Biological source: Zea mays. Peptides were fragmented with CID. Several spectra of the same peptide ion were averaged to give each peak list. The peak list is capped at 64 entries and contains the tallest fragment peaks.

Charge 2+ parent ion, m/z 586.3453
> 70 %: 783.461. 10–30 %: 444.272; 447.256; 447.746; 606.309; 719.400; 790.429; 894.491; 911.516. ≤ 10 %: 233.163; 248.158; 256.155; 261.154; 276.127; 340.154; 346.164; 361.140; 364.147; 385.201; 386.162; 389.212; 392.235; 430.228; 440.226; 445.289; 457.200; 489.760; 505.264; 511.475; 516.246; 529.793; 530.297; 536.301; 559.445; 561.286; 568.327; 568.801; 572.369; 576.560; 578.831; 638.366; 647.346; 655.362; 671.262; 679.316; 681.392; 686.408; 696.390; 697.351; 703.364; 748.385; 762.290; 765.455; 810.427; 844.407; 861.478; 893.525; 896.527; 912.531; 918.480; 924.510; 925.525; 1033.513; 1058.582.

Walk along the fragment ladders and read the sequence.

The precursor ion at m/z 586.3453 carries charge 2+, so its neutral mass is 1170.676 Da.

The y-ion series, read from the C-terminus, with a start of 19.018 (water plus a proton):
y2 248.158: +229.140 = a gap consistent with K + T
y4 444.272: +196.114 = a gap consistent with P + V
y5 572.369: +128.097 = K
y6 686.408: +114.039 = N
y7 783.461: +97.053 = P
y8 911.516: +128.055 = Q
y9 1058.582: +147.066 = F
From: last y ion; to: whole peptide (MH+); difference: 113.10 = L/I

b series read N-terminus first; origin at a proton (1.007):
b2 261.154: +260.147 = a gap consistent with F + L/I
b3 389.212: +128.058 = Q
b 924.510: +535.298 = unidentified residues
Last b ion to MH+ minus water: 229.16 = unidentified residues

That gives LFQPNK[196.114 Da][229.140 Da]; these steps do not settle the rest. Any L could be I.

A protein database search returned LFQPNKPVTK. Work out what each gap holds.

196.114 = PV (calculated 196.121)
229.140 = TK (calculated 229.143)
Its calculated mass is 1170.676 Da, and the precursor gives 1170.676.

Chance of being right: 99%
Annotation: 233.163 is a2, 248.158 is y2, 261.154 is b2, 276.127 is int FQ, 340.154 is int QPN, 389.212 is b3, 392.235 is y7(2+), 444.272 is y4, 447.256 is y8-H2O(2+), 447.746 is y8-NH3(2+), 529.793 is y9(2+), 530.297 is y9(2+) isotope, 572.369 is y5, 686.408 is y6, 765.455 is y7-H2O, 783.461 is y7, 894.491 is y8-NH3, 896.527 is a8, 911.516 is y8, 912.531 is y8 isotope, 924.510 is b8, 1058.582 is y9